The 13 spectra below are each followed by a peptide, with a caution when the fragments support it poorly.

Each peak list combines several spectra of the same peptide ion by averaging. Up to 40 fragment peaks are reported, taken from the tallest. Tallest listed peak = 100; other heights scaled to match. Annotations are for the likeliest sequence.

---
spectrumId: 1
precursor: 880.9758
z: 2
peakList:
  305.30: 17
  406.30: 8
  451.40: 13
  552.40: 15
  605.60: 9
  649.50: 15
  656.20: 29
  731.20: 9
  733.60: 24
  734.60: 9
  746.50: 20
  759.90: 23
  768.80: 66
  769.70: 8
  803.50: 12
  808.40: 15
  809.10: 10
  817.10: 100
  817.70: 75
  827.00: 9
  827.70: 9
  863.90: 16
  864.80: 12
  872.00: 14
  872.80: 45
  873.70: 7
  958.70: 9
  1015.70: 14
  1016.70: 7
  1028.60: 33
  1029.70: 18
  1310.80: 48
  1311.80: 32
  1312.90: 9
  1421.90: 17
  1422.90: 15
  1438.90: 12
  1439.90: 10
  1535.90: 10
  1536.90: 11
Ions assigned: y_6 = 552.40, y_7 +P = 649.50, y_8 +P = 746.50, y_9 +G = 803.50, y_11 +PQ = 1028.60, y_14 +PGK = 1310.80, y_14 2+ = 656.20, y_15 +Q = 1438.90, y_16 +P = 1535.90, y_16 2+ = 768.80, y_17 2+ +P = 817.10, b_4 = 451.40, b_7 +PGK = 733.60, b_9 +PQ = 958.70, b_10 +G = 1015.70, b_15 2+ = 731.20, y_15-NH3 = 1421.90, b_3-H2O = 305.30, b_6 or b_12 2+ = 605.60, p-H2O 2+ = 872.00, b_7 13C = 734.60, b_10 13C = 1016.70, y_11 13C = 1029.70, y_14 13C = 1311.80, y_15-NH3 13C = 1422.90, y_15 13C = 1439.90, y_16 13C = 1536.90
Rank 1: KPPQPGKPQGPPPPGGPQ
Chance of being right: 99%
Chemical formula: C80H125N23O22; Calculated mass: 1759.9370 Da; Organism: Rattus norvegicus

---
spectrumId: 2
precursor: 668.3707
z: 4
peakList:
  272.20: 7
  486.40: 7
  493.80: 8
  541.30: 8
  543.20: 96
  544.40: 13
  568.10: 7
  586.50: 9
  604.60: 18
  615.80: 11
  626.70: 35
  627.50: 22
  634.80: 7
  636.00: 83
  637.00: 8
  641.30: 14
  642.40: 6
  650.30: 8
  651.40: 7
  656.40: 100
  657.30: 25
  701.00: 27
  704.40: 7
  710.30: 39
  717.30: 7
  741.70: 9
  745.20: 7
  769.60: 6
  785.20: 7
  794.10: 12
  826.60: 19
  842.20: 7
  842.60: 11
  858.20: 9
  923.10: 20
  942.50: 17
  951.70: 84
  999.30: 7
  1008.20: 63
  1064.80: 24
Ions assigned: y_8 2+ = 493.80, y_12 2+ = 701.00, y_16 2+ = 923.10, y_17 2+ +G = 951.70, b_8 = 826.60, b_12 2+ = 636.00, y_5-H2O = 541.30, y_17-H2O 2+ = 942.50, y_18-H2O 2+ = 1008.20
Rank 1: KPVLTVMGLM[+15.9949]ALLDGEQLWAEVLK
Chance of being right: 80%
Other contenders: KPVLTVM[+15.9949]GLMALLDGEQLWAEVLK 10%

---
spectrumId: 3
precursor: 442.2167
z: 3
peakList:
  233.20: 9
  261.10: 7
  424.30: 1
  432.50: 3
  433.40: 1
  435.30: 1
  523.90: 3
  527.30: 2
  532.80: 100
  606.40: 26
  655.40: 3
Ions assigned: y_4 = 435.30, y_9 2+ = 532.80, y_10 2+ +F = 606.40, b_2 +IF = 261.10, b_3 +Y = 424.30, y_9-H2O 2+ = 523.90, a_2 or y_2-NH3 = 233.20
Rank 1: IFYETVHGQCK
Chance of being right: 90%
Chemical formula: C60H89N15O17S; Calculated mass: 1323.6282 Da; Organism: Rattus norvegicus

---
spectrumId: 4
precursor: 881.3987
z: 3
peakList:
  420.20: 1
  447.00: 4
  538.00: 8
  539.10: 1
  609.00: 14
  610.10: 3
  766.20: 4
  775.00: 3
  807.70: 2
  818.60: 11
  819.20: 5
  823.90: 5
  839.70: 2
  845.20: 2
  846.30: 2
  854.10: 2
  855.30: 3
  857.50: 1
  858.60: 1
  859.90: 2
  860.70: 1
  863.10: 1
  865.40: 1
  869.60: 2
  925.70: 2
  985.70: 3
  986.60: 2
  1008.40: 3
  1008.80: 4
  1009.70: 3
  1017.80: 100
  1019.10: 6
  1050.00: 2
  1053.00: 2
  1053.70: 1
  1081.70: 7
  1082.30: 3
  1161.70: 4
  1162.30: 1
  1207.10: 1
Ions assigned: y_14 2+ = 766.20, y_19 2+ = 1017.80, y_20 2+ +A = 1053.00, y_21 2+ +G = 1081.70, y_22 2+ +C[+57.0215] = 1161.70, y_23 3+ +M[+15.9949] = 823.90, b_4 = 538.00, b_5 +A = 609.00, b_18 2+ = 985.70, b_8-H2O = 846.30, b_4 13C = 539.10, b_5 13C = 610.10
Rank 1: [+42.0106]-MM[+15.9949]C[+57.0215]GAPSATM[+15.9949]PATTETQEIADKVK
Chance of being right: 50%
Other contenders: [+42.0106]-M[+15.9949]MC[+57.0215]GAPSATM[+15.9949]PATTETQEIADKVK 40%
Organism: Rattus norvegicus

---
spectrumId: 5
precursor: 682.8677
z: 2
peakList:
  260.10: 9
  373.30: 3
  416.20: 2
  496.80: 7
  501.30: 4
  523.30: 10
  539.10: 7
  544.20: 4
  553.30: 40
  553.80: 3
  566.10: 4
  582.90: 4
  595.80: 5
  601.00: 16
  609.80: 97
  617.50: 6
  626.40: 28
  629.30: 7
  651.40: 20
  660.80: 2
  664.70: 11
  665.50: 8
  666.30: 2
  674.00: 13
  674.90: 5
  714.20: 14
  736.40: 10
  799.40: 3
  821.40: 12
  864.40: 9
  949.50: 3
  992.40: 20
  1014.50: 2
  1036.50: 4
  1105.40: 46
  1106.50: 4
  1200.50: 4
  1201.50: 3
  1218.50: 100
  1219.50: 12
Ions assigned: y_2 +LK = 260.10, y_3 +L = 373.30, y_8 = 949.50, y_9 +S = 1036.50, y_11 2+ +QS = 626.40, b_4 = 416.20, b_9 = 992.40, b_10 +L = 1105.40, b_11 +L = 1218.50, b_11 2+ = 609.80, b_11-H2O = 1200.50, b_10 2+ or y_10-H2O 2+ = 553.30, p-H2O 2+ = 674.00, b_11 13C = 1219.50
Rank 1: LQSSNHPNNLLK
Chance of being right: 98%
Chemical formula: C58H97N19O19; Calculated mass: 1363.7208 Da

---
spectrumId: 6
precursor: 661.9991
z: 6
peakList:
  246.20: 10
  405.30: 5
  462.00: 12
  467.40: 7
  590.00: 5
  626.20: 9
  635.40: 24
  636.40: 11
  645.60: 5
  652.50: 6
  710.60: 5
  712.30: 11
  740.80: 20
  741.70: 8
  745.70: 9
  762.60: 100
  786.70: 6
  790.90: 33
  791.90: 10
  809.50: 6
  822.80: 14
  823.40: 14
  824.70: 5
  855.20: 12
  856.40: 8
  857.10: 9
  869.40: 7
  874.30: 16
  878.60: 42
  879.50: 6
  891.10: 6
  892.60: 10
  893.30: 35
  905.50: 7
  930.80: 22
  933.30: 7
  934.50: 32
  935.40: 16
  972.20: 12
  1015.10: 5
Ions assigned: y_2 +VK = 246.20, y_11 2+ = 590.00, y_14 2+ +GAL = 710.60, b_7 = 809.50, b_7 2+ = 405.30, b_8 2+ +I = 462.00, b_19 3+ = 740.80, b_25 3+ = 930.80, b_8-NH3 = 905.50
Rank 1: HKDVAEEISNYRPTIDTLHEQAGALPQAHAESPDVK
Chance of being right: 90%
Chemical formula: C171H268N50O59; Calculated mass: 3965.9508 Da

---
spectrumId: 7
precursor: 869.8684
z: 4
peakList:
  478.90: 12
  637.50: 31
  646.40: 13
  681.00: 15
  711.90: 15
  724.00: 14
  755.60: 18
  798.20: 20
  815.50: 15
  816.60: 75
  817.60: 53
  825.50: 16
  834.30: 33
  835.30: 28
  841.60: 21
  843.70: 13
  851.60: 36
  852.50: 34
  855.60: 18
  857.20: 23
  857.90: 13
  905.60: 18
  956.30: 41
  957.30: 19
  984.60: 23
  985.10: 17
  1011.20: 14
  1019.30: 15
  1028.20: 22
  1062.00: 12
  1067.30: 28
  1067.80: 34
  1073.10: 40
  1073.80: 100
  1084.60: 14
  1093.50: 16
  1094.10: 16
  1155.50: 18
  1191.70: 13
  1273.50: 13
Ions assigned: y_8 2+ = 478.90, y_12 2+ = 681.00, y_14 2+ +FS = 798.20, y_15 2+ +S = 841.60, y_17 2+ +AG = 905.60, y_19 2+ +GT = 984.60, y_20 2+ +S = 1028.20, y_29 3+ = 1011.20, b_11 2+ = 646.40, b_12 2+ +M = 711.90, b_13 2+ +S = 755.60, b_15 2+ +GT = 834.30, y_21-H2O 2+ = 1084.60, y_8 or y_18 2+ = 956.30, b_30 3+ or y_30 3+ = 1073.10, y_21 2+ or b_21-H2O 2+ = 1093.50, y_11 or b_11-H2O = 1273.50
Rank 1: MQWFTHGC[+57.0215]GGEMSGTAGSFSSPGYPNSYPHNK
Chance of being right: 90%
Chemical formula: C151H210N42O48S3; Calculated mass: 3475.4445 Da; Organism: Rattus norvegicus

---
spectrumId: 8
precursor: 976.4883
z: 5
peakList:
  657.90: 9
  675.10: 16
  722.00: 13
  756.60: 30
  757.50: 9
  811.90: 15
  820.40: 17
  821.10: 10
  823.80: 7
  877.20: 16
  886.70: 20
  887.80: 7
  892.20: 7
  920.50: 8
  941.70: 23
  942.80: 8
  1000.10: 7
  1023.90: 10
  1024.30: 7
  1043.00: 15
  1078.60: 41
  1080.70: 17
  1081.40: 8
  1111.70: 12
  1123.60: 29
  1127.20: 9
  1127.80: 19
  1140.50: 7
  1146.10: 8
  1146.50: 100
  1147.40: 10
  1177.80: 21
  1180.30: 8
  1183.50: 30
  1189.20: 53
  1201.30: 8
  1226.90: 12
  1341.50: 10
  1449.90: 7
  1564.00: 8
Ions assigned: y_10 = 1123.60, y_12 2+ +PQ = 675.10, y_13 2+ +Y = 756.60, y_15 2+ +LQ = 877.20, y_16 2+ +E = 941.70, y_23 3+ = 886.70, y_27 3+ = 1023.90, y_28 3+ +Y = 1078.60, y_30 3+ +GF = 1146.50, y_31 3+ +Q = 1189.20, y_32 3+ +L = 1226.90, b_10 = 1201.30, b_11 2+ +L = 657.90, b_12 2+ +Q = 722.00, b_14 2+ +GF = 823.80, b_19 2+ = 1111.70, b_20 2+ +H = 1180.30, b_23 2+ +PLL = 1341.50, b_25 2+ +TD = 1449.90, b_26 3+ +V = 1000.10, b_27 2+ +E = 1564.00, b_27 3+ = 1043.00, b_28 3+ +L = 1080.70, b_30 3+ +QY = 1177.80, y_8-NH3 = 920.50, b_10-H2O = 1183.50, y_7-H2O or y_14 2+ = 820.40
Rank 1: IYEDHDATQQLQGFYNQVAHPLLTDVELQYPQDAVLALTQHR
Chance of being right: 90%
Chemical formula: C218H329N59O69; Calculated mass: 4877.4049 Da

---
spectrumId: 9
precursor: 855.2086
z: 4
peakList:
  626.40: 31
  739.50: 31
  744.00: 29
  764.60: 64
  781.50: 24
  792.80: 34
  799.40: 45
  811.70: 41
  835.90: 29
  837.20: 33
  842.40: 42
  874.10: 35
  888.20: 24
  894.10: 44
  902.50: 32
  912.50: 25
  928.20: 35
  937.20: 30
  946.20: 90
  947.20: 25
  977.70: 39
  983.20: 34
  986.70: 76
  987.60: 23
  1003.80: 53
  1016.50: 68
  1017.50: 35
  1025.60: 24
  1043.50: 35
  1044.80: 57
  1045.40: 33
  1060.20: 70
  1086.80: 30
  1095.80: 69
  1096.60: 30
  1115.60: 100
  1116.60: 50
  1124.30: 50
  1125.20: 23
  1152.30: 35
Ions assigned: y_5 = 626.40, y_6 +I = 739.50, y_7 +Y = 902.50, y_8 +N = 1016.50, y_9 +V = 1115.60, y_16 2+ = 946.20, y_17 2+ +D = 1003.80, y_19 2+ +QL = 1124.30, y_22 3+ +LMK = 874.10, y_27 3+ = 1044.80, b_8 = 799.40, b_9 +L = 912.50, b_10 +M = 1043.50, b_14 2+ = 764.60, b_18 2+ = 986.70, b_20 2+ +FA = 1095.80, b_21 2+ +L = 1152.30, b_8-H2O = 781.50, b_20-H2O 2+ = 1086.80, b_17 2+ or y_16-H2O 2+ = 937.20, b_10-H2O or y_26 3+ = 1025.60, y_18 2+ or b_19 2+ = 1060.20, y_8 13C = 1017.50, y_9 13C = 1116.60
Rank 1: GTQGKIVDLMKQLDEDTVFALVNYIFFKGK
Chance of being right: 99%
Chemical formula: C158H249N37O45S; Calculated mass: 3416.8054 Da; Organism: Rattus norvegicus

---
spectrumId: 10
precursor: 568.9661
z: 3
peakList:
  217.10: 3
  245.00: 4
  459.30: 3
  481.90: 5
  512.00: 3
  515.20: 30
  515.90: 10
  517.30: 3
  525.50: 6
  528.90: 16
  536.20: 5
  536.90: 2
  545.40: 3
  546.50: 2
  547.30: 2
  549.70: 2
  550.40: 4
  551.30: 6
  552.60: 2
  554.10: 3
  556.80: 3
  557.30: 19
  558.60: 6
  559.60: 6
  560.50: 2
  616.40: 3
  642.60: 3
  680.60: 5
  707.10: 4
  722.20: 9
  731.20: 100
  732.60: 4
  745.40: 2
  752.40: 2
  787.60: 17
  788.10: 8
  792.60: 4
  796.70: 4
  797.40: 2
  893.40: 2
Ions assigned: y_4 = 517.30, y_5 +V = 616.40, y_6 +E = 745.40, y_12 2+ = 680.60, y_13 2+ +T = 731.20, y_14 2+ +M = 796.70, b_2 +LM = 245.00, b_10 2+ = 545.40, y_9-H2O 2+ = 515.20, y_14-H2O 2+ = 787.60, y_13-H2O 2+ or y_13-NH3 2+ = 722.20
Rank 1: LMTSKPQSSEVLEQK
Chance of being right: 90%
Chemical formula: C72H125N19O26S; Calculated mass: 1703.8764 Da

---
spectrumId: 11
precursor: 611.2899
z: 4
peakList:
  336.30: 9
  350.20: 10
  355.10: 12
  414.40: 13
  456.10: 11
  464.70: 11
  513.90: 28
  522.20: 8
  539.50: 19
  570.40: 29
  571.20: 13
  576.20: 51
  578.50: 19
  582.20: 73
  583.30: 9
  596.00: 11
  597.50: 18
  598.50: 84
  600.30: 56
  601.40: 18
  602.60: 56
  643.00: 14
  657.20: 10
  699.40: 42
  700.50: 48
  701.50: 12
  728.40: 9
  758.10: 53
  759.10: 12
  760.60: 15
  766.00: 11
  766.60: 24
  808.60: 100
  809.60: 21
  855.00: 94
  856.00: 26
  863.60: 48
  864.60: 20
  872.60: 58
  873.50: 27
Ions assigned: y_10 2+ = 578.50, y_11 2+ +E = 643.00, y_12 2+ +D = 700.50, y_13 2+ +D = 758.10, y_14 2+ +T = 808.60, y_14 3+ = 539.50, y_15 2+ +Q = 872.60, b_6 = 600.30, b_7 +V = 699.40, b_7 2+ = 350.20, b_8 2+ +Q = 414.40, b_9 2+ +T = 464.70, b_10 2+ +D = 522.20, b_6 13C = 601.40
Rank 1: KIVDSGVQTDDEETADRSYASR
Chance of being right: 99%
Chemical formula: C99H160N30O42; Calculated mass: 2441.1306 Da; Organism: Rattus norvegicus

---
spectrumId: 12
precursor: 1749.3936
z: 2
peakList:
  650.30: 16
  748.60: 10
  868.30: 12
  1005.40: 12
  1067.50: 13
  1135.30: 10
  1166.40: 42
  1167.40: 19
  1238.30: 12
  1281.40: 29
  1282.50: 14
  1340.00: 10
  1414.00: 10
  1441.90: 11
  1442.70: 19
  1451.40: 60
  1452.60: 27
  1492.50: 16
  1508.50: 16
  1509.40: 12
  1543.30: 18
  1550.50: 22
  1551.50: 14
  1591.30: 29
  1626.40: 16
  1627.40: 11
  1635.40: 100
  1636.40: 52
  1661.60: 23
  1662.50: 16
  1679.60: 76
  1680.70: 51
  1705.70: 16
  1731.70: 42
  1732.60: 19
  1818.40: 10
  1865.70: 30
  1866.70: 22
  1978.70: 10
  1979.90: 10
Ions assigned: y_8 = 868.30, y_11 +VAQ = 1166.40, y_12 +D = 1281.40, y_14 +GI = 1451.40, y_15 +V = 1550.50, y_16 +E = 1679.60, y_18 +AD = 1865.70, y_19 +L = 1978.70, y_27 2+ = 1340.00, y_28 2+ +F = 1414.00, y_29 2+ +G = 1441.90, y_30 2+ +T = 1492.50, y_31 2+ +T = 1543.30, y_33 2+ +AL = 1635.40, y_16-H2O = 1661.60, b_10-H2O = 1005.40, y_11 13C = 1167.40, y_12 13C = 1282.50, y_14 13C = 1452.60, y_15 13C = 1551.50, y_16-H2O 13C = 1662.50, y_16 13C = 1680.70, y_18 13C = 1866.70
Rank 1: LDALTTGFGFPVGAATLADEVGIDVAQHVAEDLGK
Chance of being right: 99%
Chemical formula: C156H245N39O52; Calculated mass: 3496.7726 Da; Organism: Rattus norvegicus

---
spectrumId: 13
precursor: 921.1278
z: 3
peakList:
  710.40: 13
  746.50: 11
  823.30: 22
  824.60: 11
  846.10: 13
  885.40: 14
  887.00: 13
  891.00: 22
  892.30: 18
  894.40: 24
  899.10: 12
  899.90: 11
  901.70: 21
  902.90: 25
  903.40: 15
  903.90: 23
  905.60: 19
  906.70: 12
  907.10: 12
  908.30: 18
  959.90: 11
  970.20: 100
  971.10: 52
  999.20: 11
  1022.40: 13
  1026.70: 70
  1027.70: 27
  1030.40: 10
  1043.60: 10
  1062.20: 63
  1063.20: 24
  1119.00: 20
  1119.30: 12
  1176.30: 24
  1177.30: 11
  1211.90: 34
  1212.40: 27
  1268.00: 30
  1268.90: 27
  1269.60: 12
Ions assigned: y_11 2+ = 746.50, y_13 2+ +C[+57.0215]E = 891.00, y_15 2+ +SA = 970.20, y_16 2+ +I = 1026.70, y_17 2+ +A = 1062.20, y_18 2+ +L = 1119.00, y_19 2+ +D = 1176.30, y_20 2+ +A = 1211.90, y_21 2+ +I = 1268.00, b_7 = 710.40
Rank 1: LLIADLAISAC[+57.0215]EFMFEETRNYVR
Chance of being right: 90%
Chemical formula: C123H193N31O37S2; Calculated mass: 2760.3615 Da; Organism: Rattus norvegicus

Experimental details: The sample under study is from Rattus norvegicus. Note that fragmentation was by CID. Fragment tolerance: 0.5 m/z.